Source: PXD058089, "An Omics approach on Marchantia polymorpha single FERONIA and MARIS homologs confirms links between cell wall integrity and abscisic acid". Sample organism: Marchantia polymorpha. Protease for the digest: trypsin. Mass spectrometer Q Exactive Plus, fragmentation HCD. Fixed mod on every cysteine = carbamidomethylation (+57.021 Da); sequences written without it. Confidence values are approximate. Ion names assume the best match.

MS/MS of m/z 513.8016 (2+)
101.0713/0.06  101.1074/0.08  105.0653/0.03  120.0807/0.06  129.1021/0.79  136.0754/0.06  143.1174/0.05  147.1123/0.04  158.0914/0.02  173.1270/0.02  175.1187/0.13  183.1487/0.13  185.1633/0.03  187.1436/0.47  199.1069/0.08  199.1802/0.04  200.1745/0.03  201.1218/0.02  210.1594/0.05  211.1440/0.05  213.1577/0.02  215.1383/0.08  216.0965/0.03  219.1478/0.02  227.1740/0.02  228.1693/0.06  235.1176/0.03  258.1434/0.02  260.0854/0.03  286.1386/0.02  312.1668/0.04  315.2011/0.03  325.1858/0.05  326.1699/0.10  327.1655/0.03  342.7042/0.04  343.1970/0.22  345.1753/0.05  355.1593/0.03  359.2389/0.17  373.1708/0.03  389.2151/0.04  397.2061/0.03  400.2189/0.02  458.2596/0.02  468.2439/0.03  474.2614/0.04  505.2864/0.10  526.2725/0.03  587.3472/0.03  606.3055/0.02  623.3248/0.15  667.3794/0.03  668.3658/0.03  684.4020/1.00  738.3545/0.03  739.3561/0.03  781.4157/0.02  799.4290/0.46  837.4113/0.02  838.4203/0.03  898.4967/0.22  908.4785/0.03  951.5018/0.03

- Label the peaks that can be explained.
  101.1074 [a1], 158.0914 [y1-NH3], 175.1187 [y1], 200.1745 [a2], 210.1594 [b2-H2O], 211.1440 [b2-NH3], 228.1693 [b2], 315.2011 [a3], 325.1858 [b3-H2O], 326.1699 [b3-NH3], 342.7042 [y6++], 343.1970 [b3], 359.2389 [y3], 397.2061 [internal PLDA], 400.2189 [y7++], 474.2614 [y4], 505.2864 [precursor-NH3++], 587.3472 [y5], 667.3794 [y6-NH3], 668.3658 [b6], 684.4020 [y6], 781.4157 [y7-H2O], 799.4290 [y7], 898.4967 [y8]

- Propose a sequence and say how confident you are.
  KVDPLDAIR [very strong]

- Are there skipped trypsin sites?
  1 (after K1).

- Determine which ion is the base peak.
  The ion y6 gives the peak at m/z 684.4020; it corresponds to the last 6 residues (PLDAIR), charge 1+.

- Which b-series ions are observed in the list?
  b2, b3 and b6.

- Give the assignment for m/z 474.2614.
  m/z: 474.2614 | Ion: y4 | Description: the last 4 residues (DAIR), charge 1+